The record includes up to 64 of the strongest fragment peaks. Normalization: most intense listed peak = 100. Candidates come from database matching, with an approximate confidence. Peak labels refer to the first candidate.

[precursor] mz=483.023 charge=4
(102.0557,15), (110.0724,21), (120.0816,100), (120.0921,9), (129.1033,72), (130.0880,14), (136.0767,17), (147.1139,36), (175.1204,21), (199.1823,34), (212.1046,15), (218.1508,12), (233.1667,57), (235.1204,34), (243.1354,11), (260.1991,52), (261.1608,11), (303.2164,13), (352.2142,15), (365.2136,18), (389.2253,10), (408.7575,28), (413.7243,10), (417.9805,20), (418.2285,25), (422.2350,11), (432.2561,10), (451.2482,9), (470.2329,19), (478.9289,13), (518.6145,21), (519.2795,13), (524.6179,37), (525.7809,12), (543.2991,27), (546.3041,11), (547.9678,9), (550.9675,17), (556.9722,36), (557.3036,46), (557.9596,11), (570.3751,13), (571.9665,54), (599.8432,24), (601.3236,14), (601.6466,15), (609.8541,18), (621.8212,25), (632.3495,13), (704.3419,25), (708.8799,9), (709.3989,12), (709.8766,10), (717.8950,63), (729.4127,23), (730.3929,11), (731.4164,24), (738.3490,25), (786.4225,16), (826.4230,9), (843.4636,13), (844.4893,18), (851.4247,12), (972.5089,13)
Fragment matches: y1+ +K (147.1139), y2+ +L (260.1991), y6+ (729.4127), y6++ (365.2136), y7+ +N (843.4636), y7++ (422.2350), y8+ +E (972.5089), y9++ +I (543.2991), y10++ +I (599.8432), b3+ +M[+15.9949]KI (389.2253), b5+ +KD (632.3495), b6+ +V (731.4164), b14+++ (557.3036), y1-H2O+ (129.1033), y1-NH3+ (130.0880), y7-NH3++ (413.7243), immonium E (102.0557)
Peptide: M[+15.9949]KIKDVIIENPEKDLK
How sure: 90%
Mods: oxidation on M1
Elemental formula: C85H149N21O27S
Calculated monoisotopic mass: 1928.0652 Da
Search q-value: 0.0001
Taxon: Acididesulfobacillus acetoxydans
Measured neutral mass: 1928.063 Da
Order taken from the database: M1-I3, K4-D5, P11-D14

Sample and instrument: The sample was taken from Acididesulfobacillus acetoxydans. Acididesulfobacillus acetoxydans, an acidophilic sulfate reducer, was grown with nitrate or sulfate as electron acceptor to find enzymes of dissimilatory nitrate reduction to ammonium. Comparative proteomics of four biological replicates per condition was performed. Experimental condition: strain: DSM 29876; material: cells; medium: anoxic basal medium with glycerol and yeast extract; time: mid-exponential phase; treatment: sulfate as electron acceptor (20 mM sulfate). The digesting enzyme was trypsin. How were the spectra acquired? On Orbitrap Exploris 480, using HCD.